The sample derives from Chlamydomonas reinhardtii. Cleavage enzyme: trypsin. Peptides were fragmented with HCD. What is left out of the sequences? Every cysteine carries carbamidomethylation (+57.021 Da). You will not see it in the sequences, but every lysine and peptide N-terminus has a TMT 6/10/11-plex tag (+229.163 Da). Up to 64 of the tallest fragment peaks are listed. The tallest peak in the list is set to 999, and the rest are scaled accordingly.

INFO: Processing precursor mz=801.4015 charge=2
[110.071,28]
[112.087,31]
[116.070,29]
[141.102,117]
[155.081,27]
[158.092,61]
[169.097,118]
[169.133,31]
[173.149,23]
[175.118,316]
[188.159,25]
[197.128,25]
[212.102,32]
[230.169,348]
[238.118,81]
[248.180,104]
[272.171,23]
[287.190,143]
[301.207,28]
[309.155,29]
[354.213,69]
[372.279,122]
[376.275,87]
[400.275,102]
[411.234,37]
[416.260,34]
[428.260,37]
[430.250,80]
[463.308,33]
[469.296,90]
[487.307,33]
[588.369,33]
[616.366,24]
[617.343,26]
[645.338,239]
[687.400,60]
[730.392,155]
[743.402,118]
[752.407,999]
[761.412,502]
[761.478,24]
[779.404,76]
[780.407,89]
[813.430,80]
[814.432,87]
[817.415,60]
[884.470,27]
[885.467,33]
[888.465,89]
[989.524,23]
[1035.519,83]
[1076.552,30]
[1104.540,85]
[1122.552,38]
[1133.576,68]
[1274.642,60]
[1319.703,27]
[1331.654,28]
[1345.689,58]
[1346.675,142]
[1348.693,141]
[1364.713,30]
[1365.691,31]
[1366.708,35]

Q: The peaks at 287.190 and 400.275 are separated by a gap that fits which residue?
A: Gap: 113.085 | Match: leucine or isoleucine (L/I) | Residue mass: 113.084

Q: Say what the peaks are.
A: 112.087 (imm R-NH3), 155.081 (int. GP), 158.092 (y1-NH3), 169.133 (int. PV-CO), 175.118 (y1), 197.128 (int. PV), 230.169 (intact tag), 287.190 (b1), 354.213 (y3-NH3), 372.279 (a2), 400.275 (b2), 411.234 (y4-NH3), 428.260 (y4), 469.296 (b3-H3PO4), 616.366 (b4-H3PO4), 687.400 (b5-H3PO4), 752.407 (p-H3PO4²⁺), 817.415 (y8), 989.524 (b8-H3PO4), 1035.519 (y10), 1076.552 (b9-H3PO4), 1104.540 (y11-H3PO4), 1133.576 (b10-H3PO4)

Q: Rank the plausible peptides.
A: GLS[+79.9663]FASNTSGPVR
Estimated confidence: 0.99

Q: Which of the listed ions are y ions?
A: y1, y4, y8 and y10.